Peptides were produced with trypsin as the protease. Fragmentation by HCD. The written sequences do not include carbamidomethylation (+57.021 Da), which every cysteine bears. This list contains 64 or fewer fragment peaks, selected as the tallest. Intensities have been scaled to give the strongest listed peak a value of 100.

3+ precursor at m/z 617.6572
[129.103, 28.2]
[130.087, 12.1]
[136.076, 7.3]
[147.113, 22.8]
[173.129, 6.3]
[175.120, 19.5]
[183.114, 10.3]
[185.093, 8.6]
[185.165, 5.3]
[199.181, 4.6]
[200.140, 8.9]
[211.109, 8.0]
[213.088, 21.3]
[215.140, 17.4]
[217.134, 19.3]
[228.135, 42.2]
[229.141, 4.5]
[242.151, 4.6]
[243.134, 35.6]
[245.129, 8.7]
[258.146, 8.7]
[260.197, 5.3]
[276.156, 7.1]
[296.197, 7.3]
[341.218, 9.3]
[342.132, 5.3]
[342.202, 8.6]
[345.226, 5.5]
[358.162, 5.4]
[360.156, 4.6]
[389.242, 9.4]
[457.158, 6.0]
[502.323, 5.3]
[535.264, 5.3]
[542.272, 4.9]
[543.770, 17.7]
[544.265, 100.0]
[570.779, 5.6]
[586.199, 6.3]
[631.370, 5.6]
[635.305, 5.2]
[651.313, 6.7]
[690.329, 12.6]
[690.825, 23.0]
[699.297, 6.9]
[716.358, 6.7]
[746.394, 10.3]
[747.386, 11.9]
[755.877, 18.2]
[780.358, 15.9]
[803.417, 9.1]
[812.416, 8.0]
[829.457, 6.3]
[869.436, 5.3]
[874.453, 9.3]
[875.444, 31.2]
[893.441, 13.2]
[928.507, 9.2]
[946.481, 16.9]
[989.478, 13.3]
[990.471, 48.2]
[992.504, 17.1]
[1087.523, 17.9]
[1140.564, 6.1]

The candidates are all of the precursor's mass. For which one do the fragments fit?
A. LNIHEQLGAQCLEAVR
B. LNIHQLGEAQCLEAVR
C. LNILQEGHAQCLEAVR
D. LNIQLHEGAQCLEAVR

Candidate C: LNILQEGHAQCLEAVR. Tally of matched b and y ions: 10 for A, 10 for B, 14 for C and 11 for D.

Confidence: confident
Assignments: {"b(2)": 228.135, "y(7)": 875.444, "y(12)-NH3++": 690.825, "y(1)": 175.120, "y(13)++": 755.877, "y(8)": 946.481, "y(12)-H2O++": 690.329, "y(6)": 747.386, "b(3)": 341.218, "y(14)-H2O++": 803.417, "a(2)": 200.140, "y(14)++": 812.416, "b(2)-NH3": 211.109, "y(10)": 1140.564, "y(10)++": 570.779, "y(3)": 345.226, "y(15)++": 869.436, "y(11)++": 635.305, "y(9)++": 542.272}
Likely interfering peptide: FPDEDEILEK (2+), giving y(1) 147.113, b(2) 245.129, y(2) 276.156, b(3) 360.156, y(3) 389.242, y(4) 502.323, y(5) 631.370, y(6) 746.394, y(8) 990.471, y(9) 1087.523